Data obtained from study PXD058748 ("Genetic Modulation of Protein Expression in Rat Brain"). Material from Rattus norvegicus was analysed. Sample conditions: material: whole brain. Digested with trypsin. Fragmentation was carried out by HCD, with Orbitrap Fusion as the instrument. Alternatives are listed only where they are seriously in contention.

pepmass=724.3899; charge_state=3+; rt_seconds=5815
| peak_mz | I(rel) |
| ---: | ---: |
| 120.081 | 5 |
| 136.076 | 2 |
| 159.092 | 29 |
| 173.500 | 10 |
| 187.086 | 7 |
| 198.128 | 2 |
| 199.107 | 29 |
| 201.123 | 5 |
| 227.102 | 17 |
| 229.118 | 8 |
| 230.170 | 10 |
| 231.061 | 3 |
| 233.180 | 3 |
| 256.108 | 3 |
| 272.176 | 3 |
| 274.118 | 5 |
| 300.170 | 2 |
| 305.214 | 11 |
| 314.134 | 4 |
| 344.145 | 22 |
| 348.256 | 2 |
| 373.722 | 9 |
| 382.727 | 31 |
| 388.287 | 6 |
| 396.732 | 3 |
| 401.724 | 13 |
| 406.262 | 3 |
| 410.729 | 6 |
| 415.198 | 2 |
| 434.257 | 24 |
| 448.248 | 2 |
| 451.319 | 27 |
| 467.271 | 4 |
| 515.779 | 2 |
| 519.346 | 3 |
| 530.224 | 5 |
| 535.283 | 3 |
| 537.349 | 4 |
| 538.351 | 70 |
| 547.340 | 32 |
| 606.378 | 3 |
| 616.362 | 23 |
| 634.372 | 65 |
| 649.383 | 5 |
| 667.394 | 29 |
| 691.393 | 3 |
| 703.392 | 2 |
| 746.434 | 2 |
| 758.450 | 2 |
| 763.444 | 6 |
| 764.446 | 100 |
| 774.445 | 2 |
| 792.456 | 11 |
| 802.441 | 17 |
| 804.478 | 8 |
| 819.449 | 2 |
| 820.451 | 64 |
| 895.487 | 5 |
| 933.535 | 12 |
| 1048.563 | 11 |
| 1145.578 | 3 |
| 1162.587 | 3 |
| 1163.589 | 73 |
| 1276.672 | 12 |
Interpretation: (+304.21)-ELSWLDDLMPESK(+304.21) (99%)
Mods: a TMTpro tag on the N-terminus and a TMTpro tag on K13
Elemental formula: C85[13C]14H157N17[15N]4O30S
Error: +0.1 ppm
Cleavages seen: 12 of 12
Order not fixed by the main ion series: none
Assigned peaks:
451.319,y1 +K(+304.21)
538.351,y2 +S
667.394,y3 +E
764.446,y4 +P
382.727,y4^2+
895.487,y5 +M
448.248,y5^2+
434.257,b1 +(+304.21)-E
547.340,b2 +L
634.372,b3 +S
820.451,b4 +W
933.535,b5 +L
1048.563,b6 +D
1163.589,b7 +D
1276.672,b8 +L
649.383,y3-H2O
746.434,y4-H2O
373.722,y4-H2O^2+
616.362,b3-H2O
802.441,b4-H2O
1145.578,b7-H2O
406.262,a1
519.346,a2
606.378,a3
792.456,a4
199.107,int. PE-CO
201.123,int. LS
227.102,int. PE
229.118,int. LD
231.061,int. DD
256.108,int. SW-H2O
272.176,int. WL-CO
274.118,int. SW
300.170,int. WL
314.134,int. PES
344.145,int. LDD
415.198,int. WLD
530.224,int. WLDD
159.092,immonium W
305.214,whole tag